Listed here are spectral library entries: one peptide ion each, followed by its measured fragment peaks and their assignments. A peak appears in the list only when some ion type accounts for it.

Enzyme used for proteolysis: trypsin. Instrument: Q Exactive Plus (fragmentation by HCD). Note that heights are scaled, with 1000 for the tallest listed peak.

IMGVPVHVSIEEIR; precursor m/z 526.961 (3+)
175.119,1000 "y_1+"
217.136,519 "a_2+"
288.202,380 "y_2+"
746.405,271 "y_6+"
158.092,228 "y_1-NH3+"
845.473,194 "y_7+"
245.129,187 "b_2+"
982.532,103 "y_8+"
302.153,100 "b_3+"
Probability correct: 0.99

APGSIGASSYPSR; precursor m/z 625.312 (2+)
175.119,1000 "y_1+"
136.076,923 "immonium Y"
824.386,805 "y_8+"
141.102,623 "a_2+"
169.097,511 "b_2+"
242.113,378 "PGS internal"
224.102,353 "PGS-H2O internal"
295.139,301 "b_4-H2O+"
226.118,287 "b_3+"
342.177,261 "y_3-NH3+"
1081.526,259 "y_11+"
359.202,206 "y_3+"
937.469,195 "y_9+"
767.366,189 "y_7+"
313.150,172 "b_4+"
158.092,170 "y_1-NH3+"
696.330,168 "y_6+"
609.299,129 "y_5+"
Probability correct: 0.99

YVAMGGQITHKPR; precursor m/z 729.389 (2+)
136.076,1000 "immonium Y"
175.119,915 "y_1+"
235.143,697 "a_2+"
263.139,510 "b_2+"
272.171,470 "y_2+"
334.176,249 "b_3+"
993.553,248 "y_9+"
158.092,202 "y_1-NH3+"
638.374,191 "y_5+"
1195.641,136 "y_11+"
242.150,120 "QI internal"
537.328,109 "y_4+"
197.128,108 "IT-H2O internal"
400.266,101 "y_3+"
266.162,83 "HK internal"
1124.596,81 "y_10+"
936.537,79 "y_8+"
260.106,74 "AMG internal"
226.154,71 "KP internal"
157.109,66 "y_1-H2O+"
255.144,63 "y_2-NH3+"
215.138,61 "IT internal"
751.453,56 "y_6+"
171.113,55 "VA internal"
Probability correct: 0.99

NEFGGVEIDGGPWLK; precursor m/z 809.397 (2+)
120.081,1000 "immonium F"
129.102,494 "y_1-H2O+"
216.098,365 "a_2+"
244.092,344 "b_2+"
226.082,258 "b_2-H2O+"
159.091,237 "immonium W"
147.113,216 "y_1+"
657.372,205 "y_6+"
130.086,160 "y_1-NH3+"
262.118,144 "FGG internal"
391.160,130 "b_3+"
1014.527,107 "y_9+"
543.328,104 "y_4+"
212.103,103 "GGP internal"
772.399,94 "y_7+"
260.196,86 "y_2+"
885.480,85 "y_8+"
1227.644,84 "y_12+"
374.131,73 "b_3-NH3+"
Probability correct: 0.99